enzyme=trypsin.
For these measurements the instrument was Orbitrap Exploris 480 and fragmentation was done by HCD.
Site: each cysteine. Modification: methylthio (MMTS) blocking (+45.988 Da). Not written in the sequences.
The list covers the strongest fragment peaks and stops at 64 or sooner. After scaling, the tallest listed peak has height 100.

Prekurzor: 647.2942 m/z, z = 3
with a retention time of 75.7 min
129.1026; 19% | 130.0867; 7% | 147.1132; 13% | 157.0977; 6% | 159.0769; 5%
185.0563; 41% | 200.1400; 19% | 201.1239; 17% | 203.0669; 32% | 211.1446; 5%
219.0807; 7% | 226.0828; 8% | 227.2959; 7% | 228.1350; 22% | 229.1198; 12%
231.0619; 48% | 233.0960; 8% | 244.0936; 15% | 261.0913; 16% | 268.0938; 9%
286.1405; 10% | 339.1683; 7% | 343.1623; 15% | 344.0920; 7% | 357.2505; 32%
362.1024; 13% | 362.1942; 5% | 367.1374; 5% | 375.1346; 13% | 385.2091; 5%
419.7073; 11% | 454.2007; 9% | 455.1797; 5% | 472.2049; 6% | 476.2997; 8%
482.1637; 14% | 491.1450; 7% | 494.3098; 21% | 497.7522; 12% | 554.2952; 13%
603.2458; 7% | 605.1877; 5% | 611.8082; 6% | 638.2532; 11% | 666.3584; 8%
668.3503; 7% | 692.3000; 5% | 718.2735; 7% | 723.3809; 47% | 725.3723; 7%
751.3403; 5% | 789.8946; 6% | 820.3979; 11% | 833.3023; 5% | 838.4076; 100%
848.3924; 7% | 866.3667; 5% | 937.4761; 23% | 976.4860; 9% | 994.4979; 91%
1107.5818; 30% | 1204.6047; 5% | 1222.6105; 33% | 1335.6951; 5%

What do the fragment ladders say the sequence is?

The neutral mass is 1938.861 Da for the 3+ precursor at m/z 647.2942.

From a start of water plus a proton (19.018), the y ions read from the C-terminal end:
y1 147.1132: +128.0954 = K
y3 357.2505: +210.1373 = perhaps L/I + P (order unknown)
y4 494.3098: +137.0593 = H
y6 666.3584: +172.0486 = perhaps D + G (order unknown)
y7 723.3809: +57.0225 = G
y8 838.4076: +115.0267 = D
y9 937.4761: +99.0685 = V
y10 994.4979: +57.0218 = G
y11 1107.5818: +113.0839 = L/I
y12 1222.6105: +115.0287 = D
y13 1335.6951: +113.0846 = L/I
Remainder from the last y ion to MH+: 604.17 = a gap (residues unknown)

From the N-terminus, the b series, with one proton (1.007) as its origin:
b2 231.0619: +230.0546 = tentatively D + D
b3 362.1024: +131.0405 = M
b4 491.1450: +129.0426 = E
b5 605.1877: +114.0427 = N
b6 718.2735: +113.0858 = L/I
b7 833.3023: +115.0288 = D

What the steps support is {230.0546}MENLDLGVDG{172.0486}H{210.1373}K; they leave the rest open. Leu and Ile weigh the same, so both are written L.

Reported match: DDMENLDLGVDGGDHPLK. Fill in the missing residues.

The gap of 230.0546 is DD, calculated 230.054.
The gap of 172.0486 is GD, calculated 172.048.
The gap of 210.1373 is PL, calculated 210.137.
The peptide's calculated mass is 1938.863 Da.

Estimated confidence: 99%
Labelled peaks: y8 (838.4076); y10 (994.4979); b2 (231.0619); y7 (723.3809); y12 (1222.6105); y3 (357.2505); a2 (203.0669); y11 (1107.5818); y9 (937.4761); internal NL (228.1350); y4 (494.3098); internal NL-CO (200.1400); y1-H2O (129.1026); internal LD-CO (201.1239); internal ME (261.0913); internal EN (244.0936); internal NLD (343.1623); b3 (362.1024); y1 (147.1132); y11++ (554.2952); internal MEN (375.1346); internal LD (229.1198); y10++ (497.7522); y8-H2O (820.3979); y8++ (419.7073); internal DLG (286.1405); y10-H2O (976.4860); internal EN-H2O (226.0828); internal ME-CO (233.0960); y4-H2O (476.2997); y6 (666.3584); y14++ (725.3723); y13++ (668.3503); b4 (491.1450); b3-H2O (344.0920); y1-NH3 (130.0867); b6 (718.2735); y15++ (789.8946); internal GV (157.0977); internal ENLD (472.2049); y12++ (611.8082); internal GGDH (367.1374); internal PL (211.1446); y7++ (362.1942); y13 (1335.6951); b7 (833.3023); internal DLGV (385.2091); y12-H2O (1204.6047); b5 (605.1877)